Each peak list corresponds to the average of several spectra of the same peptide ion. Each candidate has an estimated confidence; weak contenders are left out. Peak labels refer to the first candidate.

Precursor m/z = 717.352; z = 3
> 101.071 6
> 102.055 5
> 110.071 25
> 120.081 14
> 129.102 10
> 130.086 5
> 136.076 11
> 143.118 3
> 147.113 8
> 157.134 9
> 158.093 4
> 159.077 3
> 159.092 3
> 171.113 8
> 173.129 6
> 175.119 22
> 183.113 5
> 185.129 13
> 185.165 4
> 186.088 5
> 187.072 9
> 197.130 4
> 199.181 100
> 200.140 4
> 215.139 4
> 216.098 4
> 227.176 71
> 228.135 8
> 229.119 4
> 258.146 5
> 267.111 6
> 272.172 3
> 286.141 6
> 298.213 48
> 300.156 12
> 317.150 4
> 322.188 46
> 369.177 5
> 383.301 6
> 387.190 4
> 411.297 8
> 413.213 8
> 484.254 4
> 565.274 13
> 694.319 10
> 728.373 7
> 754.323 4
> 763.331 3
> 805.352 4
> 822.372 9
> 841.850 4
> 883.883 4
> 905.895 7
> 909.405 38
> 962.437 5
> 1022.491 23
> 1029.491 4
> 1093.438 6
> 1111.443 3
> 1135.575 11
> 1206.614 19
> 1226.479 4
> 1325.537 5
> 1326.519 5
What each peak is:
mz,ion
147.113,y1 +K
413.213,y3 +HE
484.254,y4 +A
728.373,y6 +PF
1111.443,y9 +E[+37.9559]SE
1226.479,y10 +D
1325.537,y11 +V
763.331,y13++ +TV
905.895,y16++ +GEV
962.437,y17++ +I
227.176,b2 +IL
1206.614,b11
129.102,y1-H2O
130.086,y1-NH3
258.146,y2-H2O
1093.438,y9-H2O
754.323,y13-H2O++
199.181,a2
143.118,internal-IG-CO
159.077,internal-GE-CO
171.113,internal-IG
187.072,internal-GE
229.119,internal-EV
267.111,internal-HE
286.141,internal-GEV
300.156,internal-IGE
387.190,internal-GEVT
102.055,E immonium
110.071,H immonium
120.081,F immonium
1326.519,y11 isotope
Proposed sequence: ILIGEVTVVDESEPFAHEK and a potassium ion in place of a proton (+37.956 Da), position not fixed by the fragments
Confidence in the match: 0.99
Could also be: nothing close

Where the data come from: organism=Escherichia coli. Fragmented using HCD.